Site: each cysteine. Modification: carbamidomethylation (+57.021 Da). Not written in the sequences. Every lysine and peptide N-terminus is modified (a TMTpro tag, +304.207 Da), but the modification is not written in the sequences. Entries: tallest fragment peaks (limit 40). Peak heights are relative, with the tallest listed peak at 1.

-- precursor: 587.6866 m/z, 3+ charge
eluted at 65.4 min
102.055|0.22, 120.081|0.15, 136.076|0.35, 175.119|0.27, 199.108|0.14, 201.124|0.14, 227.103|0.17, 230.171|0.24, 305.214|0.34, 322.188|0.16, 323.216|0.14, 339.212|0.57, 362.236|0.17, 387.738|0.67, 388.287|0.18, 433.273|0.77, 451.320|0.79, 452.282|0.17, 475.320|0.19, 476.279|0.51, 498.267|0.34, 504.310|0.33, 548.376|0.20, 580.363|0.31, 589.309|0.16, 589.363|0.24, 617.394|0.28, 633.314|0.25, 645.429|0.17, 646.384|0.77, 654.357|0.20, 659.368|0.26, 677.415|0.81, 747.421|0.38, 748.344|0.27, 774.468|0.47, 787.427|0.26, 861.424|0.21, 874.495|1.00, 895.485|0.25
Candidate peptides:
- GNLGIDLPPEK (99%)
Formula: C67[13C]14H135N15[15N]4O23 | Intensity explained: 53% | Backbone bonds with an ion: 9 of 10 | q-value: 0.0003 | Measured neutral mass: 1760.038 Da
Peak identities:
451.320	y1 +K
580.363	y2 +E
677.415	y3 +P
339.212	y3++
774.468	y4 +P
387.738	y4++
362.236	b1 +G
476.279	b2 +N
589.363	b3 +L
646.384	b4 +G
874.495	b6 +ID
199.108	int PE-CO
227.103	int PE
102.055	immonium E
305.214	cleaved tag

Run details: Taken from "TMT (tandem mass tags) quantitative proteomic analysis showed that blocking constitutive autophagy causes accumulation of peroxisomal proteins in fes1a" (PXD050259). This one is from Arabidopsis thaliana. Experimental condition: material: seedlings; medium: MS solid medium. Enzyme: trypsin. Instrument: Q Exactive HF (fragmentation by HCD).